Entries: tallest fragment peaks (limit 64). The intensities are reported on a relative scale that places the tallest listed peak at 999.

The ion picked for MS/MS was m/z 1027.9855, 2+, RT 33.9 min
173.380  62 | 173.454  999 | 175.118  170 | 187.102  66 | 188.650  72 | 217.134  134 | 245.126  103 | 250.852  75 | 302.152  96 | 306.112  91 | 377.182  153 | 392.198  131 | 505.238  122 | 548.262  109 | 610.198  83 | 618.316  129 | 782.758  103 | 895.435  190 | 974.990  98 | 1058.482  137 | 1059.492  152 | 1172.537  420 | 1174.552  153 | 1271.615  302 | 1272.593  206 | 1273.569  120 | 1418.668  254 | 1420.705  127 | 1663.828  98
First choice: ATYGPFFVNYNYIQSDR
Probability: 0.99
Also possible: none
Chemical formula: C96H131N23O28
Matched intensity: 46%
Cleavages seen: 9 of 16
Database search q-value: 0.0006
Organism: Fusobacterium nucleatum
Measured neutral mass: 2053.956 Da
Peak annotations: 1172.537 -> y9, 1271.615 -> y10, 1418.668 -> y11, 895.435 -> y7, 175.118 -> y1, 377.182 -> y3, 1059.492 -> y8 M+1, 1058.482 -> y8, 392.198 -> internal-PFF, 618.316 -> y5, 505.238 -> y4, 302.152 -> internal-GPF

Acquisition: Organism(s): Fusobacterium nucleatum subsp. nucleatum ATCC 23726. Sample conditions: strain: ATCC 23726. Digestion protease: trypsin. Precursors were fragmented using HCD; instrument: Orbitrap Fusion.